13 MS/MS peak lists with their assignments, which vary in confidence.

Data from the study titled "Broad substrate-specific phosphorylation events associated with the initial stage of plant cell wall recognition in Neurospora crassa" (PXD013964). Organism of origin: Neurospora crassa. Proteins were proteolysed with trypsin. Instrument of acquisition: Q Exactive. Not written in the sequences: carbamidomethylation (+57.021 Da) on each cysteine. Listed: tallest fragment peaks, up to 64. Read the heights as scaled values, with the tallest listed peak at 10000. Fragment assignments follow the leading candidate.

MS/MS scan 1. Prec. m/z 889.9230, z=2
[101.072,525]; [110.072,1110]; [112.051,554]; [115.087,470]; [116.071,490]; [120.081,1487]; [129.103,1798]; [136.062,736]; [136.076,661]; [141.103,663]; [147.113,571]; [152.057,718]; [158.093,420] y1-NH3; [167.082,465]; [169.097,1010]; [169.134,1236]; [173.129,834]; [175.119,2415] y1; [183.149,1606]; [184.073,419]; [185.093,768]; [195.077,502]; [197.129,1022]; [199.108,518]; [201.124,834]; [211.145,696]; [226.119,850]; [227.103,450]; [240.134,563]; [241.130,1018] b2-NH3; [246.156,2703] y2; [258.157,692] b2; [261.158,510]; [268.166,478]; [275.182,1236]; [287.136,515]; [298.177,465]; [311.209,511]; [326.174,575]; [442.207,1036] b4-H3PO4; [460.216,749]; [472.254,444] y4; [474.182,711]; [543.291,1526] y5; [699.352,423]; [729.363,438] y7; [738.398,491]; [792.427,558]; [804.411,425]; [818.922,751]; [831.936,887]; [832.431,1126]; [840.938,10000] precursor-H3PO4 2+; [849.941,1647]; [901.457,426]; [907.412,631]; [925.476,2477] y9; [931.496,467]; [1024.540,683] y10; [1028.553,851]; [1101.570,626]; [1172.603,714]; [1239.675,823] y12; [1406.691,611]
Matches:
1. TRS(ph)DSKVPVGEAPEAR [0.70]
2. TRSDS(ph)KVPVGEAPEAR [0.25]
The site of the modification is ambiguous.

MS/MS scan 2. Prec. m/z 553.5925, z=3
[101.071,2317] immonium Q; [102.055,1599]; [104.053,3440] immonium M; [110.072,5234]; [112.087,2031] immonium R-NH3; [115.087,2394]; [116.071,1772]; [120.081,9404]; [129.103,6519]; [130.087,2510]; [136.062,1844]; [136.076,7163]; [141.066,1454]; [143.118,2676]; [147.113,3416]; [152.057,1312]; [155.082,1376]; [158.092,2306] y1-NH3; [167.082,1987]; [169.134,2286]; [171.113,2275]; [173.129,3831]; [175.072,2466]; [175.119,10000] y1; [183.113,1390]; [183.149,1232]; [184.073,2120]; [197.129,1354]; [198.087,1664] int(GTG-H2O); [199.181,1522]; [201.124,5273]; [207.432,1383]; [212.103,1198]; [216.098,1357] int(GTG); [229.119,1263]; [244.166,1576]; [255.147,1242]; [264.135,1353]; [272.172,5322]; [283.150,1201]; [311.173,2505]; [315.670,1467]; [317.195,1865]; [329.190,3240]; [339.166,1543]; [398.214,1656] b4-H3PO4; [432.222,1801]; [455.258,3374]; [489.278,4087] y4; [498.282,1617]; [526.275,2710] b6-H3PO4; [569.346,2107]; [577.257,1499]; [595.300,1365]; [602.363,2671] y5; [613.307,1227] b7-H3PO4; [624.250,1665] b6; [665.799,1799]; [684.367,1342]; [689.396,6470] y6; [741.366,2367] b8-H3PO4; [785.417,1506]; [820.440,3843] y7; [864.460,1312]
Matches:
1. RT(ph)GTGASQMSLNSLR [0.70]
2. RTGT(ph)GASQMSLNSLR [0.30]
The site of the modification is ambiguous.

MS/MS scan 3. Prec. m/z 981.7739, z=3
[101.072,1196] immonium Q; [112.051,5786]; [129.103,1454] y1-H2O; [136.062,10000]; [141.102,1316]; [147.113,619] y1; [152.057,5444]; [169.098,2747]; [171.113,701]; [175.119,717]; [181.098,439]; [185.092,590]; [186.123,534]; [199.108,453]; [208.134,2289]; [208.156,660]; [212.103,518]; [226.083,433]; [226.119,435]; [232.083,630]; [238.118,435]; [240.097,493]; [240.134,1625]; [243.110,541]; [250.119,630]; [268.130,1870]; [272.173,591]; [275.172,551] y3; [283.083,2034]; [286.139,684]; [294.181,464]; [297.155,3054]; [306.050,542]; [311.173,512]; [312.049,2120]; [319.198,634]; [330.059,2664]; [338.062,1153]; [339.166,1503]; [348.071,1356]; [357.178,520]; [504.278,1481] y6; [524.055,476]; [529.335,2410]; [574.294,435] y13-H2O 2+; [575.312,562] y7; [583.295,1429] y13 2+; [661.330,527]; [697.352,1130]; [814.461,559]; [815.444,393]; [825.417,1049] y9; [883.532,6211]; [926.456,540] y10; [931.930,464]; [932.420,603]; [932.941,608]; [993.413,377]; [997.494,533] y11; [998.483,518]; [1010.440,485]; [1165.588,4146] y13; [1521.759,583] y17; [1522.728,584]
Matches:
1. TSSAS(ph)QQNQNPAQPTSAPAATSYASAAGAK [0.25]
2. TSS(ph)ASQQNQNPAQPTSAPAATSYASAAGAK [0.20]
3. T(ph)SSASQQNQNPAQPTSAPAATSYASAAGAK [0.20]
4. TS(ph)SASQQNQNPAQPTSAPAATSYASAAGAK [0.15]
5. none of these [0.20]
The site of the modification is ambiguous.

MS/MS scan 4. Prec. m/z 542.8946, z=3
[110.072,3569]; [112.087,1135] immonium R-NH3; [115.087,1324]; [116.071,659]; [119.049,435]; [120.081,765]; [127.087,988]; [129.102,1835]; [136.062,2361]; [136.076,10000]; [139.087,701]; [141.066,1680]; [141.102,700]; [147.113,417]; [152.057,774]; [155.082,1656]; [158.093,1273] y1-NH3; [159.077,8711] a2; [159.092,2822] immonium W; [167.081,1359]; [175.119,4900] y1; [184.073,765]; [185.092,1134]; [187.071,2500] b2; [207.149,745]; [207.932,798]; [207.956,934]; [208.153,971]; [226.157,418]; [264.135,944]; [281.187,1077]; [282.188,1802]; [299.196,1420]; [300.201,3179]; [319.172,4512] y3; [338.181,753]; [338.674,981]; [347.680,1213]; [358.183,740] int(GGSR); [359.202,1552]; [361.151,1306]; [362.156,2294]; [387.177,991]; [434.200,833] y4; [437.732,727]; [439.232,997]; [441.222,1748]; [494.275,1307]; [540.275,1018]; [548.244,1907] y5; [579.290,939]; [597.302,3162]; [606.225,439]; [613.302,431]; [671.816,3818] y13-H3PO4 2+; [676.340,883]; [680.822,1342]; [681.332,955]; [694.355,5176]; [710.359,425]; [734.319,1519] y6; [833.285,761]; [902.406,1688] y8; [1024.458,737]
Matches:
1. DAGGSRT(ph)PAWNDGSR [0.70]
2. DAGGS(ph)RTPAWNDGSR [0.25]
The site of the modification is ambiguous.

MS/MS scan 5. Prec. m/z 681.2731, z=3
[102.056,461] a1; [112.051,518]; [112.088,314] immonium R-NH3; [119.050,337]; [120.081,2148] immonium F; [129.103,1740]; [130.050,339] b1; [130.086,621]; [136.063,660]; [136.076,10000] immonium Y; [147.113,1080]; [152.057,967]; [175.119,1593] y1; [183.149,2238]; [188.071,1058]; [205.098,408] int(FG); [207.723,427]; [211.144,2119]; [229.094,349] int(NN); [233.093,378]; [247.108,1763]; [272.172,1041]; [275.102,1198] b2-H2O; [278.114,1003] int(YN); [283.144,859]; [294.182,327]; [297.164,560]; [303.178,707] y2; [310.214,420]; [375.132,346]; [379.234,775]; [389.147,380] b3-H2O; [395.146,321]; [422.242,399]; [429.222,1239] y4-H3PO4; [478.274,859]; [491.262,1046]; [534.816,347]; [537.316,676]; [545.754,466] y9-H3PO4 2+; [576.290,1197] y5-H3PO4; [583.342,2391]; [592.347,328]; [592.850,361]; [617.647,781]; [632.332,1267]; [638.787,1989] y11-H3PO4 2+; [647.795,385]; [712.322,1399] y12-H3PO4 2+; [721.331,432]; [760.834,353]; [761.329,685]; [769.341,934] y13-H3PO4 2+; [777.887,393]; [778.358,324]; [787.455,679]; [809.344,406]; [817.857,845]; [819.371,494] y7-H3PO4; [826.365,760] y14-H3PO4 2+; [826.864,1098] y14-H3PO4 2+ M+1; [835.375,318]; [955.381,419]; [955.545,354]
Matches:
1. (ac)-SYNNFGERDNEFGS(ph)QR [0.99]
Mass error: +0.6 ppm; Order taken from the database: Y2-S14

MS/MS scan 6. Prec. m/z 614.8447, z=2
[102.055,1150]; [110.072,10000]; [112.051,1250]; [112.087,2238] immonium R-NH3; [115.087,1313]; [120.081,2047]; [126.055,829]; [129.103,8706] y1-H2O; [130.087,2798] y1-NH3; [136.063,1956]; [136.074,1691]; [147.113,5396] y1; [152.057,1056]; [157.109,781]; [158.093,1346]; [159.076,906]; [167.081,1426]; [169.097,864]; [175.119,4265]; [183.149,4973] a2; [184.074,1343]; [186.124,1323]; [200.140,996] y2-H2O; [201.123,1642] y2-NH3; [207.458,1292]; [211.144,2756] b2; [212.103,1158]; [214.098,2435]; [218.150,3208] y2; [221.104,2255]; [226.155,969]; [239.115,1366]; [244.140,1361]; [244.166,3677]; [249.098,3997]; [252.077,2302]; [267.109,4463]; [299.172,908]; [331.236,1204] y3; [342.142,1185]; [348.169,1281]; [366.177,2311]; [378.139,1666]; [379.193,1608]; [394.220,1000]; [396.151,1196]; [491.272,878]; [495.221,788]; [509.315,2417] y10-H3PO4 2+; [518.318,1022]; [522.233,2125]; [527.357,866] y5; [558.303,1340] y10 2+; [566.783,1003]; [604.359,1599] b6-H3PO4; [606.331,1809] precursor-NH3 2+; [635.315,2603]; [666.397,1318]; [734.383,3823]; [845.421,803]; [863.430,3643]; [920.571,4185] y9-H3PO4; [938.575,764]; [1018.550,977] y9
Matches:
1. LPPARS(ph)PVLAK [0.99]
Mass error: +0.6 ppm; Order taken from the database: P3-S6, P7-V8

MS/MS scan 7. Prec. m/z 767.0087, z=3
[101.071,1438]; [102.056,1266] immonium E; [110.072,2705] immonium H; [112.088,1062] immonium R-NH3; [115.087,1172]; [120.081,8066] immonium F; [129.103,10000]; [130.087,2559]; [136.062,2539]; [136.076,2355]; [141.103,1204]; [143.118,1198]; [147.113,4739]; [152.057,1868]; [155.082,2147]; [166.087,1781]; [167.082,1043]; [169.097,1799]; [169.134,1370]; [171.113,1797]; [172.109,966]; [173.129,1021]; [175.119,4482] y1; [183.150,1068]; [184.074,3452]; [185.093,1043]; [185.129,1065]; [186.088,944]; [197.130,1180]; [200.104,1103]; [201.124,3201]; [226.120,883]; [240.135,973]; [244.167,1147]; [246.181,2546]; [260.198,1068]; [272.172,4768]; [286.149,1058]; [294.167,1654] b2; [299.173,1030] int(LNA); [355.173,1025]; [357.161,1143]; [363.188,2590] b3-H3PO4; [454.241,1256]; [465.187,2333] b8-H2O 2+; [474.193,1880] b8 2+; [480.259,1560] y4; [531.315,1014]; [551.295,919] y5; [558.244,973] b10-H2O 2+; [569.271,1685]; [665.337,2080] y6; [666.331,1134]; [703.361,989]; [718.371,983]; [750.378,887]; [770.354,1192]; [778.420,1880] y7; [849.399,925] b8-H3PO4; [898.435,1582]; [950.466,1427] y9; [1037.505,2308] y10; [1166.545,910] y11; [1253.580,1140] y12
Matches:
1. RHS(ph)PSTSNVSESGDLNAGTFR [0.65]
2. RHSPSTS(ph)NVSESGDLNAGTFR [0.25]
The site of the modification is ambiguous.

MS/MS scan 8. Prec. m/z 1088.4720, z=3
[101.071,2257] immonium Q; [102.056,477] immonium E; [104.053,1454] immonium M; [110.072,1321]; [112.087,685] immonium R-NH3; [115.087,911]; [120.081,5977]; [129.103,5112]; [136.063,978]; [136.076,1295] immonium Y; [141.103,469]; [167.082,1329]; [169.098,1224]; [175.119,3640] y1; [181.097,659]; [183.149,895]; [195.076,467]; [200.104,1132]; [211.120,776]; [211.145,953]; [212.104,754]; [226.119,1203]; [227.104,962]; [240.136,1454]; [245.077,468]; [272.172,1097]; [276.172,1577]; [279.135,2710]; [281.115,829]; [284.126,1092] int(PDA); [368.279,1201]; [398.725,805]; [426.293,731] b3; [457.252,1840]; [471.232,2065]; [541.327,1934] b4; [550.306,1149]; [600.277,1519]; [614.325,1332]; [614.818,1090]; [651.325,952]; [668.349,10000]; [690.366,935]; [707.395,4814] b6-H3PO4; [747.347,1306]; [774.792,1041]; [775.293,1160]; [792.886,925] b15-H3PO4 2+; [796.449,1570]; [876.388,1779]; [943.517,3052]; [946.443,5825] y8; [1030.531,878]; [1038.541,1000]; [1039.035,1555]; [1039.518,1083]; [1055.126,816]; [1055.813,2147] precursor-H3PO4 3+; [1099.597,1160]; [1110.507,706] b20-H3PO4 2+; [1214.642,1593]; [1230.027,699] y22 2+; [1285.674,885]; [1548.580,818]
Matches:
1. RIRDPS(ph)PPNPDANGDLDEYDPAQSMQER [0.90]
Mass error: -1.4 ppm; Order taken from the database: R1-R3, P5-S6, P7-D20, P21-E27

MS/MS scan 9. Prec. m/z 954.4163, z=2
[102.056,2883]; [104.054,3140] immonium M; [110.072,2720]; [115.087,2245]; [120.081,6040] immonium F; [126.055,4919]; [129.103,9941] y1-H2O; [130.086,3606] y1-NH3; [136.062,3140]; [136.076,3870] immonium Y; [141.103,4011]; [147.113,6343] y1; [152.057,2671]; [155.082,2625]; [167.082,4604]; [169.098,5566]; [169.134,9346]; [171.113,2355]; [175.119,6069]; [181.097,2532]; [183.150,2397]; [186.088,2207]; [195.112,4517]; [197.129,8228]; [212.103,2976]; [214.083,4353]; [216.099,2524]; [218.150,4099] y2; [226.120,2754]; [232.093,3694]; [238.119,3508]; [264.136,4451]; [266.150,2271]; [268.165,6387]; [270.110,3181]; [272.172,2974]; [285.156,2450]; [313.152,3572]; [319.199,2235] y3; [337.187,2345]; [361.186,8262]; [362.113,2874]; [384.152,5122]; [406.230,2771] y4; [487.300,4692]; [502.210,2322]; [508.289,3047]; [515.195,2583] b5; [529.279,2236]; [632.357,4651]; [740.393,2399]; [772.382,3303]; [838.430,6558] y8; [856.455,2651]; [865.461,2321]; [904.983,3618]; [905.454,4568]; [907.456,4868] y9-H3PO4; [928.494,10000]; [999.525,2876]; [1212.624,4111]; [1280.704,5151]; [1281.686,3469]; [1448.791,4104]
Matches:
1. MPGDNPYKS(ph)PSFTSTAK [0.90]
Mass error: +0.4 ppm; Order taken from the database: M1-N5, P6-S9, P10-T13

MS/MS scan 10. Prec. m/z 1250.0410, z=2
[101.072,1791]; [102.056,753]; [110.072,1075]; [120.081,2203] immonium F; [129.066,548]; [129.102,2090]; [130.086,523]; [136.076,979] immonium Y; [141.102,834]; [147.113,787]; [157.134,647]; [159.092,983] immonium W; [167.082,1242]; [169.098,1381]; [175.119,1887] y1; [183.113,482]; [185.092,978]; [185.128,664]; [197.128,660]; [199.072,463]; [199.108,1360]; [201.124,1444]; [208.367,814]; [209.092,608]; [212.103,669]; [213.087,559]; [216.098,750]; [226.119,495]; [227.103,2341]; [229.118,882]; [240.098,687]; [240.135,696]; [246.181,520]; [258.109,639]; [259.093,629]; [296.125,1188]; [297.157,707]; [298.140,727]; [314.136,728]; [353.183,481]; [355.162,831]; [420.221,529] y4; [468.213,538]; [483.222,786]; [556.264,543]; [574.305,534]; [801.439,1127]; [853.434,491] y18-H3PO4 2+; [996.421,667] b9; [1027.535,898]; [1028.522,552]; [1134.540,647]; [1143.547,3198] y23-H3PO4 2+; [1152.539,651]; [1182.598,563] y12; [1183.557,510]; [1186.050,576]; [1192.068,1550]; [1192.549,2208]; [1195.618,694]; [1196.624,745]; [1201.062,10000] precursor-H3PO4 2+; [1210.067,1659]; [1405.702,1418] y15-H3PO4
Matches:
1. DGSWSYSGRPGS(ph)AGGLMSFVSASR [0.85]
2. none of these [0.15]
Mass error: -0.5 ppm; Order taken from the database: D1-R9, P10-S12, A13-V20, S21-S23

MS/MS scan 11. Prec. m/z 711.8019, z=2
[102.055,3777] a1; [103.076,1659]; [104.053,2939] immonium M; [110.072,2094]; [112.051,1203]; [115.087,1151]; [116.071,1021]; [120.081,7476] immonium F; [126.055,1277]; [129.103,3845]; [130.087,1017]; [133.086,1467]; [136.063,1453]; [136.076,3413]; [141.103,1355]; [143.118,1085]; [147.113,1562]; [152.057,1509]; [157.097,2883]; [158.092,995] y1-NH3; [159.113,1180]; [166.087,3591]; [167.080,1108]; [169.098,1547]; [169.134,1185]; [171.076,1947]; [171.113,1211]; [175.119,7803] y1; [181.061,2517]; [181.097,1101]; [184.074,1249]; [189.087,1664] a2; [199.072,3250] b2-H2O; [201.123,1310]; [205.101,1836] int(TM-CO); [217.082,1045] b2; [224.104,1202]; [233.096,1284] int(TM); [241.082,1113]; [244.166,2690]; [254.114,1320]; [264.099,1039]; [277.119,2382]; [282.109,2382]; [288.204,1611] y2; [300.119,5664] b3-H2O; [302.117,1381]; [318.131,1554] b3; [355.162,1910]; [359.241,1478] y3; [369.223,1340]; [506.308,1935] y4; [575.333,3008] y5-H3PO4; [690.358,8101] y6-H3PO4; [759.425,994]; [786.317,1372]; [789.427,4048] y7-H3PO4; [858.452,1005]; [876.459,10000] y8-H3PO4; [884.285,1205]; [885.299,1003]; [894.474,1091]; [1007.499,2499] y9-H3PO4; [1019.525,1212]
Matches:
1. ESTMSVDS(ph)FAIR [0.99]
Mass error: -0.4 ppm; Order taken from the database: E1-S2, M4-S8

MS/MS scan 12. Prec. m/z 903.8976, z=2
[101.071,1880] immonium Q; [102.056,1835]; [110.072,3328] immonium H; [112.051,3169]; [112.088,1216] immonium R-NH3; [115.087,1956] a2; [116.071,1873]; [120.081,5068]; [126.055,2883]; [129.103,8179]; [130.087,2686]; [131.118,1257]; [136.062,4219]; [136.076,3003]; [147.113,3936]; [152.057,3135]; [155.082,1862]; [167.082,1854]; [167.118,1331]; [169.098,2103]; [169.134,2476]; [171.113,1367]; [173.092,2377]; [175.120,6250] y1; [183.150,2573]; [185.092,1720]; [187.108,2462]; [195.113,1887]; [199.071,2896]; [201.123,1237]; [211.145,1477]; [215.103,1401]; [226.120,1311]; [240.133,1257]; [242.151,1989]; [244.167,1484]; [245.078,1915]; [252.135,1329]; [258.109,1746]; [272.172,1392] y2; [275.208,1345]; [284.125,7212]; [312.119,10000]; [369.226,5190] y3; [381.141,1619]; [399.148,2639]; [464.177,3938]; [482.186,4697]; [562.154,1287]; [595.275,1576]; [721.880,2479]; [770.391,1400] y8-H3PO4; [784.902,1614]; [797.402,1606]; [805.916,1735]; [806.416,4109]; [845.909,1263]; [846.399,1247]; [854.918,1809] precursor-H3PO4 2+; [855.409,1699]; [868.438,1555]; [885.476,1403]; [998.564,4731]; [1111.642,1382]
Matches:
1. AAADTMLHQASSSS(ph)PPR [0.25]
2. AAADT(ph)MLHQASSSSPPR [0.15]
3. AAADTMLHQAS(ph)SSSPPR [0.05]
4. AAADTMLHQASS(ph)SSPPR [0.05]
5. none of these [0.50]
The site of the modification is ambiguous.

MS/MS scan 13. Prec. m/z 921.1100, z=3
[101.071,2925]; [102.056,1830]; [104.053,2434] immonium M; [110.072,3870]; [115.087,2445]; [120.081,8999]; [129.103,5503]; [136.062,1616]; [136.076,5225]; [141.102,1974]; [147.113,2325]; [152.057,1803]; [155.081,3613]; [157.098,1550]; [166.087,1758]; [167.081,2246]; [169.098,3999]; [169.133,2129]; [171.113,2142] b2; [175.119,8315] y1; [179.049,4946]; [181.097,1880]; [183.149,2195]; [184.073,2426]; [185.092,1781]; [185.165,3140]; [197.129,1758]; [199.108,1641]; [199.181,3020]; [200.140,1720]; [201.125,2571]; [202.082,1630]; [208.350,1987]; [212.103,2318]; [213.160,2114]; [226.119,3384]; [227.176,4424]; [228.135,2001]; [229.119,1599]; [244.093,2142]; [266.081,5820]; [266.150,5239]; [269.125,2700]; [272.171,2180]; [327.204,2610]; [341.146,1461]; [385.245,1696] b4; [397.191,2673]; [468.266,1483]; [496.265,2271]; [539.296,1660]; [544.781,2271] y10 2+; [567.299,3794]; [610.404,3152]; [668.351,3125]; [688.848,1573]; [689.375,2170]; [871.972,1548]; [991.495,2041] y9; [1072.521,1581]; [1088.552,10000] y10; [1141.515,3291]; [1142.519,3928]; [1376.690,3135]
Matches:
1. LGLTPNTNSPGNIS(ph)NLPGNMSNLSLR [0.30]
2. LGLTPNTNS(ph)PGNISNLPGNMSNLSLR [0.25]
3. none of these [0.45]
The site of the modification is ambiguous.